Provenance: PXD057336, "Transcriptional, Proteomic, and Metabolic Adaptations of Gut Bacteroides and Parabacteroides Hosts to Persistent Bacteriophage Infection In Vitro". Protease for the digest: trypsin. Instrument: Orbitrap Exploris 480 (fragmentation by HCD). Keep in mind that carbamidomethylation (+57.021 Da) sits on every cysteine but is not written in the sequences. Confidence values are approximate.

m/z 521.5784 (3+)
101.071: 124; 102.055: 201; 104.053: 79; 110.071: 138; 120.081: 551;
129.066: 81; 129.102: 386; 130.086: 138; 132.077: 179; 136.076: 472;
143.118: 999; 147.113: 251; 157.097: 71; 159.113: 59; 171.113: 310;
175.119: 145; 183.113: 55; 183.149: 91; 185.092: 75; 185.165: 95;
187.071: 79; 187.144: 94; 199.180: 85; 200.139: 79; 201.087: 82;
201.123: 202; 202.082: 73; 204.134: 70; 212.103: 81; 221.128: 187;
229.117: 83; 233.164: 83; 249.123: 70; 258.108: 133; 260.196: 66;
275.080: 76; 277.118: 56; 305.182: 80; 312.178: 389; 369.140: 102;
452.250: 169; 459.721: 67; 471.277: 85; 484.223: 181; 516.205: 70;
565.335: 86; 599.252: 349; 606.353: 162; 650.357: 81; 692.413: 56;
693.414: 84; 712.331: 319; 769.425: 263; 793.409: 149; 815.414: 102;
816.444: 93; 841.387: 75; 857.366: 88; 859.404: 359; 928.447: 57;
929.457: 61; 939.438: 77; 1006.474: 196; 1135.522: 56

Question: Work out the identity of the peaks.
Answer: 175.119 y1 +R | 312.178 y2 +H | 484.223 y4 +GD | 599.252 y5 +D | 712.331 y6 +I | 859.404 y7 +F | 1006.474 y8 +F | 1135.522 y9 +E | 171.113 b2 +AV | 841.387 y7-H2O | 143.118 a2 | 101.071 internal GA-CO | 129.066 internal GA | 187.071 internal EG | 201.087 internal AE | 201.123 internal VE-CO | 229.117 internal VE | 249.123 internal EF-CO | 258.108 internal EGA | 277.118 internal EF | 102.055 imm(E) | 110.071 imm(H) | 120.081 imm(F)

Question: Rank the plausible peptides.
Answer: AVEGAEFFIDGDHR
ID confidence: confident
Probably co-isolated: NCGFIFTGK, charge 2, m/z 522.25; its peaks: 147.113 y1 | 204.134 y2 | 275.080 b2 | 305.182 y3 | 452.250 y4 | 565.335 y5 | 769.425 y7 | 929.457 y8